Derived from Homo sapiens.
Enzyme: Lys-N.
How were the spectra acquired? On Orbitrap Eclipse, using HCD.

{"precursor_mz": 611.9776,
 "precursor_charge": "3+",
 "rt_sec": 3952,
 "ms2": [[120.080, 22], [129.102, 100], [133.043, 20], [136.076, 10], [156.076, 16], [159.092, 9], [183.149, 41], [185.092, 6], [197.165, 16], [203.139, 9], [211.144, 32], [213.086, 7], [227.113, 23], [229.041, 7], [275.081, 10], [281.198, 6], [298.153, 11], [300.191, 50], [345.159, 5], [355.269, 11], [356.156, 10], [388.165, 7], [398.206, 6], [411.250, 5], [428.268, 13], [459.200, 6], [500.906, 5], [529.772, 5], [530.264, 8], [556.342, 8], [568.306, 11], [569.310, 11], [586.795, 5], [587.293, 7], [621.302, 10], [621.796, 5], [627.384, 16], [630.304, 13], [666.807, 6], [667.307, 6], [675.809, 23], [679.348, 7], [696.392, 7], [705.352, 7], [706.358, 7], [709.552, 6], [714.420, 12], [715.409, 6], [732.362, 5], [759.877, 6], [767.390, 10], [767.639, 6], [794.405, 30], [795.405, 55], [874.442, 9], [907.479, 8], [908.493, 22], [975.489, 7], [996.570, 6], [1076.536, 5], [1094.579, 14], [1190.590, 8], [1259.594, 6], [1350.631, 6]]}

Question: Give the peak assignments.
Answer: 203.14 y2 +LA; 300.19 y3 +P; 355.27 b3 +KII; 556.34 b5 +SN; 627.38 b6 +A; 714.42 b7 +S; 874.44 b8 +C[Carbamidomethyl]; 975.49 b9 +T; 1076.54 b10 +T; 1190.59 b11 +N; 1350.63 b12 +C[Carbamidomethyl]; 675.81 b12++; 732.36 b13++ +L; 696.39 b7-H2O; 529.77 b10-H2O++; 530.26 b10-NH3++; 586.80 b11-H2O++; 587.29 b11-NH3++; 666.81 b12-H2O++; 667.31 b12-NH3++; 345.16 int(C[Carbamidomethyl]LA); 388.17 int(NC[Carbamidomethyl]L); 459.20 int(NC[Carbamidomethyl]LA); 133.04 C(cam) immonium

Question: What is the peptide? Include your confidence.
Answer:
1. KIISNASC[Carbamidomethyl]TTNC[Carbamidomethyl]LAPLA: 99%
Likely also present: KWLPELVEHA (2+, m/z 611.33): 227.11 y2; 356.16 y3; 428.27 b3; 568.31 y5; 794.41 y7